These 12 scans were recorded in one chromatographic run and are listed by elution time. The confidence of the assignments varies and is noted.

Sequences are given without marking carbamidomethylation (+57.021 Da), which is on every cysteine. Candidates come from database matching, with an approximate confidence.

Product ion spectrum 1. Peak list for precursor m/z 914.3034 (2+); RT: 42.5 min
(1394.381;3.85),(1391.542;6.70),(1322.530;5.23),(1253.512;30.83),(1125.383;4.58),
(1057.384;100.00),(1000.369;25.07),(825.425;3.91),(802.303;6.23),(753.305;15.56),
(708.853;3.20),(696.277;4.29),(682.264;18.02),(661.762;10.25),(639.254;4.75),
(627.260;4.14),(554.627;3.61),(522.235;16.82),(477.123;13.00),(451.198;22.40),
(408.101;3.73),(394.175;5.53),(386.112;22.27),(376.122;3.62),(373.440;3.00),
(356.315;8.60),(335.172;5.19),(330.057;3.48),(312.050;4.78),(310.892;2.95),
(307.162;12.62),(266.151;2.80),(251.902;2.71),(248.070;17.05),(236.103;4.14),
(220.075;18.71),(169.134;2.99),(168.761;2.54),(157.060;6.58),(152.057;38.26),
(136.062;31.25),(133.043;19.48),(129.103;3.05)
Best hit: CSCS[Phospho]PVGSCACAGSCK (99%)
Species: Homo sapiens; Observed mass: 1826.592 Da; Termini: one end was not made by the enzyme
Annotated peaks:
m/z 129.103: y1-18
m/z 133.043: a1
m/z 220.075: a2
m/z 248.070: b2
m/z 394.175: y3
m/z 408.101: b3
m/z 451.198: y4
m/z 477.123: b4-98
m/z 522.235: y5
m/z 627.260: y12^2
m/z 661.762: y13-98^2
m/z 682.264: y6
m/z 753.305: y7
m/z 1000.369: y9
m/z 1057.384: y10
m/z 1253.512: y12
m/z 1322.530: y13-98

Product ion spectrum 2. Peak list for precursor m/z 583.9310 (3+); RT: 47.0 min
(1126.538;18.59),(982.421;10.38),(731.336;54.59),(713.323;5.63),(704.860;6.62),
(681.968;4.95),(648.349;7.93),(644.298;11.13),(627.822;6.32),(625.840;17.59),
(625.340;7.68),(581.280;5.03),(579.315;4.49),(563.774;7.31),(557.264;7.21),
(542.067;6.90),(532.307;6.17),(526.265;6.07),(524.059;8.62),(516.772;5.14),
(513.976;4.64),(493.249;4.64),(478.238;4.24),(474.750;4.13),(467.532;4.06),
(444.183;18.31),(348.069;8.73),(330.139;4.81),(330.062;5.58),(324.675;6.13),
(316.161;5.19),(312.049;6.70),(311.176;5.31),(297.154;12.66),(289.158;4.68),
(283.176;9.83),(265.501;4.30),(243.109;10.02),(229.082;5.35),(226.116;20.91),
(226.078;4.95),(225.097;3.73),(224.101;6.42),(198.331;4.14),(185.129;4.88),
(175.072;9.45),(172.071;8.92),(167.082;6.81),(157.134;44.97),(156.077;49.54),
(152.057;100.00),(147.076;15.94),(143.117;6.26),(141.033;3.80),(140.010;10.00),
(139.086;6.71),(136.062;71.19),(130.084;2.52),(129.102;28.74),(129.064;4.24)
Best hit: SSS[Phospho]PGKPQAVSSLNSSH (90%)
Species: Homo sapiens; Observed mass: 1748.771 Da; Termini: one end was not made by the enzyme
Annotated peaks:
m/z 147.076: a2
m/z 156.077: y1
m/z 175.072: b2
m/z 225.097: y2-18
m/z 243.109: y2
m/z 283.176: internal PGK
m/z 297.154: internal PQA
m/z 330.139: y3
m/z 444.183: y4
m/z 526.265: b6-98
m/z 557.264: y5
m/z 563.774: y11^2
m/z 627.822: y12^2
m/z 644.298: y6
m/z 704.860: y14^2
m/z 713.323: y7-18
m/z 731.336: y7
m/z 1126.538: y11

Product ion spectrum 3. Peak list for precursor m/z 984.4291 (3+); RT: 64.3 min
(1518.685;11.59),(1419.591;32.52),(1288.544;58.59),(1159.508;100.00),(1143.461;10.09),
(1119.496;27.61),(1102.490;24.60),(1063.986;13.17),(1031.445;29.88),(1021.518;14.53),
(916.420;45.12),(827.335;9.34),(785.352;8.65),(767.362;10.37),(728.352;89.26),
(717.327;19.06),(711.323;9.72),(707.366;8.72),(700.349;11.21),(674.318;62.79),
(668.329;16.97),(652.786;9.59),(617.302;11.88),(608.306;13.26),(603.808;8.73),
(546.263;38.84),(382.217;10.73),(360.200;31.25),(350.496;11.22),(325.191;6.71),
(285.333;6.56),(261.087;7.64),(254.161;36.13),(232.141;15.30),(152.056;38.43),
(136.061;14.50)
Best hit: RPQYS[Phospho]NPPVQGEVMEGADNQGAGEQGR (99%)
Species: Homo sapiens; Observed mass: 2950.265 Da
Annotated peaks:
m/z 232.141: y2
m/z 254.161: b2
m/z 360.200: y3
m/z 382.217: b3
m/z 546.263: y5
m/z 603.808: b11-98^2
m/z 608.306: internal PPVQGE
m/z 617.302: y6
m/z 652.786: b11^2
m/z 668.329: b12-98^2
m/z 674.318: y7
m/z 717.327: b12^2
m/z 728.352: b6-98
m/z 785.352: y8-17
m/z 916.420: y9
m/z 1021.518: b9-98
m/z 1031.445: y10
m/z 1102.490: y11
m/z 1119.496: b9
m/z 1159.508: y12
m/z 1288.544: y13
m/z 1419.591: y14
m/z 1518.685: y15

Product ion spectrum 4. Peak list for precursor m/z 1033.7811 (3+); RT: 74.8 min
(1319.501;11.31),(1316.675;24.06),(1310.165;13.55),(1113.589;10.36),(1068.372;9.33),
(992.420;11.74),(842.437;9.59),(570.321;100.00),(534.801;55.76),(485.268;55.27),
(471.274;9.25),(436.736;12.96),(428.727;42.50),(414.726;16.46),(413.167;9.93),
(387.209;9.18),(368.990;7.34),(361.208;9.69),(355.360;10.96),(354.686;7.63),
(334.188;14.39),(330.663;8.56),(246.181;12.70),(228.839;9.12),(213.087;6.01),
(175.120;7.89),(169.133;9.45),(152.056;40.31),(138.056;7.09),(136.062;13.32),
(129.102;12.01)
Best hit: PVHISGQHLVAVEEDAES[Phospho]EDEEEEDVK (90%)
Species: Homo sapiens; Observed mass: 3098.321 Da; Termini: one end was not made by the enzyme
Annotated peaks:
m/z 129.102: y1-18
m/z 169.133: a2
m/z 246.181: y2
m/z 334.188: b3
m/z 361.208: y3
m/z 428.727: b8^2
m/z 485.268: b9^2
m/z 534.801: b10^2
m/z 570.321: b11^2
m/z 992.420: y8
m/z 1319.501: y11-98

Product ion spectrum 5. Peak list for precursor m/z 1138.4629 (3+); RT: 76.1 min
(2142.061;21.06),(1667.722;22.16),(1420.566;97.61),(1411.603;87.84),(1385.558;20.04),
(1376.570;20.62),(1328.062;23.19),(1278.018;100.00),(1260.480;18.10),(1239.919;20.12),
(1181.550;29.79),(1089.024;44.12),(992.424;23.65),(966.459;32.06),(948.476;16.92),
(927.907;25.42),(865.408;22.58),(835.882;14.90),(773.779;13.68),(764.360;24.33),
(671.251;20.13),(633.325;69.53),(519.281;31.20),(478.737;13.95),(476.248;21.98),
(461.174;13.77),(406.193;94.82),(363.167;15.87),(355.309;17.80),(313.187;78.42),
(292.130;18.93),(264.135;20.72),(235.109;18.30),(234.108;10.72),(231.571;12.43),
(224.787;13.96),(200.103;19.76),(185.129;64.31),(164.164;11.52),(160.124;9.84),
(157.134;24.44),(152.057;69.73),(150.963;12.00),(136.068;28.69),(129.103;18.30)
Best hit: LAQYADVT[Phospho]DEEDEADEKDDSGATTMNIGSDK (90%)
Species: Homo sapiens; Observed mass: 3412.367 Da; Termini: one end was not made by the enzyme
Annotated peaks:
m/z 129.103: y1-18
m/z 157.134: a2
m/z 185.129: b2
m/z 200.103: internal AQ
m/z 235.109: internal YA
m/z 264.135: internal QY-28
m/z 292.130: internal QY
m/z 313.187: b3
m/z 363.167: internal AQY
m/z 406.193: y4
m/z 476.248: b4
m/z 519.281: y5
m/z 633.325: y6
m/z 764.360: y7
m/z 865.408: y8
m/z 927.907: y18^2
m/z 966.459: y9
m/z 992.424: y19^2
m/z 1181.550: y12
m/z 1278.018: y24-98^2
m/z 1411.603: y14
m/z 1420.566: y27-98^2

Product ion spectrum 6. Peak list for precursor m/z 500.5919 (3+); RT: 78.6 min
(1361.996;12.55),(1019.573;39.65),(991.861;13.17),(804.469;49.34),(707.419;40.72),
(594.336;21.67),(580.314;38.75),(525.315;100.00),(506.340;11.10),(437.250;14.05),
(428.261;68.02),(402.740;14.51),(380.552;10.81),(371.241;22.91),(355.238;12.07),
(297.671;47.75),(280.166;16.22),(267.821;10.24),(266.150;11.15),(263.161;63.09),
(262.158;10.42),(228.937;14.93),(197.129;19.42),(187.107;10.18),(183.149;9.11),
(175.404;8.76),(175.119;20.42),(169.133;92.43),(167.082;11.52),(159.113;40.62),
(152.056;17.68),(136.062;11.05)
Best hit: PVSVAGSPLS[Phospho]PGPVR (99%)
Species: Homo sapiens; Observed mass: 1498.754 Da
Annotated peaks:
m/z 159.113: internal VS-28
m/z 169.133: a2
m/z 175.119: y1
m/z 187.107: internal VS
m/z 197.129: b2
m/z 263.161: y5^2
m/z 266.150: b3-18
m/z 297.671: y6-98^2
m/z 371.241: y3
m/z 402.740: y8-98^2
m/z 428.261: y4
m/z 525.315: y5
m/z 580.314: b7-18
m/z 594.336: y6-98
m/z 707.419: y7-98
m/z 804.469: y8-98
m/z 1019.573: y11-98

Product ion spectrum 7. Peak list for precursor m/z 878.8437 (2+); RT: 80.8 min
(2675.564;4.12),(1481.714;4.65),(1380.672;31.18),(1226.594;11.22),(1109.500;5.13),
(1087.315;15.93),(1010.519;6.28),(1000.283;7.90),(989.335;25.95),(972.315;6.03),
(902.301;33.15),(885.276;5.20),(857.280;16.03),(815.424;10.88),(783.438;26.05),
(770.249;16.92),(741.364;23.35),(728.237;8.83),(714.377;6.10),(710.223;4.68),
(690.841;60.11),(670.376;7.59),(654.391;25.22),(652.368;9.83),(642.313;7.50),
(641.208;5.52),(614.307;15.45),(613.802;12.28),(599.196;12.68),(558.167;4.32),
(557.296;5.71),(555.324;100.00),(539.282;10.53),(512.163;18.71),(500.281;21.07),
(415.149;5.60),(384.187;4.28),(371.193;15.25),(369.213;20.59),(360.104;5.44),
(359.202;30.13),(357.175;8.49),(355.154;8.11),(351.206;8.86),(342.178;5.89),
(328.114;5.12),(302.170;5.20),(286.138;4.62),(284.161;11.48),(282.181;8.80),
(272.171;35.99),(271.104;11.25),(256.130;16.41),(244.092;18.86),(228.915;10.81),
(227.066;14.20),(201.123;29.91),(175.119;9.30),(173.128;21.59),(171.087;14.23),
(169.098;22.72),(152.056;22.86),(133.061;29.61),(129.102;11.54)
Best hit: SLTSPAISPDDS[Phospho]DEEN (85%); else SLTSPAIS[Phospho]PDDSDEEN (5%)
The peaks do not settle the modification site.
Species: Homo sapiens; Observed mass: 1755.673 Da; Termini: one end was not made by the enzyme
Annotated peaks (best match):
m/z 133.061: y1
m/z 173.128: a2
m/z 201.123: b2
m/z 244.092: y2-18
m/z 256.130: internal SPA
m/z 282.181: internal PAI
m/z 284.161: b3-18
m/z 286.138: internal TSP
m/z 302.170: b3
m/z 328.114: internal PDD
m/z 357.175: internal TSPA
m/z 369.213: internal SPAI
m/z 371.193: b4-18
m/z 415.149: internal SPDD
m/z 539.282: b6-18
m/z 557.296: b6
m/z 652.368: b7-18
m/z 670.376: b7
m/z 902.301: y8-98
m/z 989.335: y9-98
m/z 1000.283: y8
m/z 1087.315: y9

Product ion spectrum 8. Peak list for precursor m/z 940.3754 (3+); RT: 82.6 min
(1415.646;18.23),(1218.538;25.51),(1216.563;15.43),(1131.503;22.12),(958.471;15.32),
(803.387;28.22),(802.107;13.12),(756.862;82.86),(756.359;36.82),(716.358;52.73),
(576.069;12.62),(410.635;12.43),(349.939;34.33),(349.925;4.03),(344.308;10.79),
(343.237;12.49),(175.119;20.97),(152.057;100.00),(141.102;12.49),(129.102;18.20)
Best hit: KGLN[Deamidated]GCES[Phospho]PDADDYFEHSPLSEDR (60%)
Observed mass: 2818.104 Da
Annotated peaks:
m/z 141.102: b3-18^2
m/z 175.119: y1
m/z 716.358: y6
m/z 803.387: y7
m/z 1216.563: y10

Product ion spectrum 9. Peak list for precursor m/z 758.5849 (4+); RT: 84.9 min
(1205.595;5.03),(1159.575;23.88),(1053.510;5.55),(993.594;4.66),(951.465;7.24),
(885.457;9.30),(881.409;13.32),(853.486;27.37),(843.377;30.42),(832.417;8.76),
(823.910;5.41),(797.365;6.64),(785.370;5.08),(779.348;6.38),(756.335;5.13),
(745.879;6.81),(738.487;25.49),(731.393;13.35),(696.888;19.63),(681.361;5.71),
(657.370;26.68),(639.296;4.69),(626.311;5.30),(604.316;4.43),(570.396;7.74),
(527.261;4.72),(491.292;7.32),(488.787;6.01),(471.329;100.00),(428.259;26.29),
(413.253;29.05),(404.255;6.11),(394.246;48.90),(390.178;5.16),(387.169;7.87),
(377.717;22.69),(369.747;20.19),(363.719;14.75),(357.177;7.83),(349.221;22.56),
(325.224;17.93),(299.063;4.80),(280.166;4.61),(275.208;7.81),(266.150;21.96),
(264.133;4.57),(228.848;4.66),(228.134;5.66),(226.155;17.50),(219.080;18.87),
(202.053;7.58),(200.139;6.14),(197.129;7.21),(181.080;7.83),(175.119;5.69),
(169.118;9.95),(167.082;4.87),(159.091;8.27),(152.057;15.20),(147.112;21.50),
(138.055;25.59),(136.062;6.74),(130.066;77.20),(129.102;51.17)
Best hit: KPPAPPS[Phospho]PVQS[Phospho]QS[Phospho]PSTNWS[Phospho]PAVPVKK (90%)
Species: Homo sapiens; Observed mass: 3030.310 Da
Annotated peaks:
m/z 129.102: y1-18
m/z 147.112: y1
m/z 159.091: Imm-W
m/z 197.129: internal PV
m/z 200.139: internal VQ-28
m/z 226.155: b2
m/z 228.134: internal VQ
m/z 266.150: internal PPA
m/z 275.208: y2
m/z 325.224: internal PVK
m/z 369.747: y7^2
m/z 377.717: b8-98^2
m/z 394.246: b4
m/z 404.255: y8-98^2
m/z 471.329: y4
m/z 491.292: b5
m/z 570.396: y5
m/z 657.370: b7-98
m/z 696.888: y13-98^2
m/z 738.487: y7
m/z 745.879: y13^2
m/z 853.486: b9-98
m/z 951.465: b9
m/z 993.594: y9-98
m/z 1205.595: y10

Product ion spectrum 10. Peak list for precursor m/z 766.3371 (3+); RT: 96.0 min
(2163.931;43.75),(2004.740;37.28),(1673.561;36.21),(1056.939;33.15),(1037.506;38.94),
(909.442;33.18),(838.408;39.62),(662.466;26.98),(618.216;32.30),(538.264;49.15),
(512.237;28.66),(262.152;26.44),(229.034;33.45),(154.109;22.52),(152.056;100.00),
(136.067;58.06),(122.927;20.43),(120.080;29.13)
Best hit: MEGS[Phospho]TISSNGTLGAASNVFESR selected as M+2 (25%); else MEGSTIS[Phospho]SNGTLGAASNVFESR selected as M+2 (20%); else MEGSTISS[Phospho]NGTLGAASNVFESR selected as M+2 (20%); else MEGST[Phospho]ISSNGTLGAASNVFESR selected as M+2 (10%)
The peaks do not settle the modification site.
Observed mass: 2295.989 Da (M+2 peak)
Annotated peaks (best match):
m/z 120.080: Imm-F
m/z 262.152: y2
m/z 538.264: y4
m/z 838.408: y7
m/z 909.442: y8
m/z 1037.506: y10

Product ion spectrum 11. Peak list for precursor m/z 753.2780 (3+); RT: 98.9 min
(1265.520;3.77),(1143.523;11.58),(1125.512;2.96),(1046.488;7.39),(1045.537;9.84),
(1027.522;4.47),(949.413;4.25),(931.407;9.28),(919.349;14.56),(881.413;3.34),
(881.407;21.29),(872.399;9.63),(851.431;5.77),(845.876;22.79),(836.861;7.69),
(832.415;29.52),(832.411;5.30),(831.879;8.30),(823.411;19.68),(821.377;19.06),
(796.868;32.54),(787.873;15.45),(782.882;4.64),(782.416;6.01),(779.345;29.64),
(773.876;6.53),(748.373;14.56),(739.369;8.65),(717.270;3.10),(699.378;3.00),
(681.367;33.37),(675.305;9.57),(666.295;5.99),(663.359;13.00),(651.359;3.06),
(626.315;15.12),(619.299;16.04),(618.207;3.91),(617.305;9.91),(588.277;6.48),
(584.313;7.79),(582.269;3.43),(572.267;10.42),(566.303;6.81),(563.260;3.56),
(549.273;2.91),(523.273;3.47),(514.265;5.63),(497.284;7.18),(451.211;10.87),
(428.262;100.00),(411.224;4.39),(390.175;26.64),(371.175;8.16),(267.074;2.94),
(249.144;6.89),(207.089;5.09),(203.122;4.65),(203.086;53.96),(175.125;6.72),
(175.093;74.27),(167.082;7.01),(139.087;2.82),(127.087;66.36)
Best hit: AMVS[Phospho]PFHS[Phospho]PPS[Phospho]TPSS[Phospho]PGVR (85%); else AMVS[Phospho]PFHS[Phospho]PPST[Phospho]PSS[Phospho]PGVR (5%)
The peaks do not settle the modification site.
Species: Homo sapiens; Observed mass: 2256.812 Da
Annotated peaks (best match):
m/z 175.093: a2
m/z 203.086: b2
m/z 249.144: y5-98^2
m/z 267.074: internal VS[Phospho]
m/z 371.175: b4-98
m/z 390.175: y7^2
m/z 428.262: y4
m/z 497.284: y5-98
m/z 572.267: y11-98^2
m/z 584.313: y6-98
m/z 681.367: y7-98
m/z 779.345: y7
m/z 782.416: y8-98
m/z 919.349: b8-98
m/z 949.413: y9-98
m/z 1046.488: y10-98
m/z 1143.523: y11-98

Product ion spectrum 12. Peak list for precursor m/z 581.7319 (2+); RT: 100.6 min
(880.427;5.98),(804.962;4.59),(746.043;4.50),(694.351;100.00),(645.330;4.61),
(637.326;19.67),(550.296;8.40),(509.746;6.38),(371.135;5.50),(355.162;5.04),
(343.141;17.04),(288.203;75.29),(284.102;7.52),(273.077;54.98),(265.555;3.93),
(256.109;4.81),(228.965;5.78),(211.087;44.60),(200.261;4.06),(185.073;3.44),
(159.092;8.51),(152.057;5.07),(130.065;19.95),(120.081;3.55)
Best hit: DS[Phospho]WGSFDLR (99%)
Species: Homo sapiens; Observed mass: 1161.449 Da; Termini: one end was not made by the enzyme
Annotated peaks:
m/z 120.081: Imm-F
m/z 159.092: Imm-W
m/z 288.203: y2
m/z 371.135: b3-98
m/z 550.296: y4
m/z 637.326: y5
m/z 694.351: y6
m/z 880.427: y7

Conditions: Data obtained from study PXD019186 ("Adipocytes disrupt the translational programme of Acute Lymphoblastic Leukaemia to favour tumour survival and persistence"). The sample under study is from Homo sapiens. The study asks how bone marrow adipocytes change the signalling of acute lymphoblastic leukaemia cells. Nalm-6 cells were co-cultured with 3T3-L1 adipocytes or pre-adipocytes for 24 or 72 h, then profiled by label-free phosphoproteomics. There were two biological replicates per condition, each injected twice. The digest was prepared with trypsin. The instrument used was Q Exactive.